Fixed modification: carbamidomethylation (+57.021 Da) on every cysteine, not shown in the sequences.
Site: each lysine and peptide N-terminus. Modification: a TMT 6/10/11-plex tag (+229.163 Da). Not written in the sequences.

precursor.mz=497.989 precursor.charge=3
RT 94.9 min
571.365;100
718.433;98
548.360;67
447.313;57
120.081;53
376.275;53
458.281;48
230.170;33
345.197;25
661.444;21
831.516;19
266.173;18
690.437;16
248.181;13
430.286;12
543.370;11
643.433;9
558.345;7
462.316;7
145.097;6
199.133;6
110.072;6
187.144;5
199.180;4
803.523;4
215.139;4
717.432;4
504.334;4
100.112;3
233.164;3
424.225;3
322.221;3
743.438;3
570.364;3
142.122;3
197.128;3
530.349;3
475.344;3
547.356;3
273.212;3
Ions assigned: y1 at 376.275 | y2 at 447.313 | y3 at 548.360 | y4 at 661.444 | b1 at 345.197 | b2 at 458.281 | b3 at 571.365 | b4 at 718.433 | b5 at 831.516 | y3-H2O at 530.349 | y3-NH3++ at 266.173 | y4-H2O at 643.433 | y4-H2O++ at 322.221 | a2 at 430.286 | a3 at 543.370 | a4 at 690.437 | a5 at 803.523 | int. LT-CO at 187.144 | int. LT-H2O at 197.128 | int. LT at 215.139 | immonium F at 120.081 | intact tag at 230.170
Interpretation: DLLFILTAK (prob. 0.99)
PTMs: only the fixed ones | Calculated monoisotopic mass: 1490.9478 Da | Protein: DNA damage-binding protein 1 (Ddb1, Q3U1J4) | Species: Mus musculus | Precursor neutral mass: 1490.945 Da

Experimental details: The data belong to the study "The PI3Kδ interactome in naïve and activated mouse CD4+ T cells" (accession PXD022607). The biological material was derived from Mus musculus. Experimental condition: material: CD4+ T cell blasts; extract: streptavidin affinity purification; mixed: p110δ-AviTag vs control pull-down, unstimulated vs TCR-stimulated. Digestion was done with trypsin. Instrument and fragmentation method: Q Exactive Plus, HCD.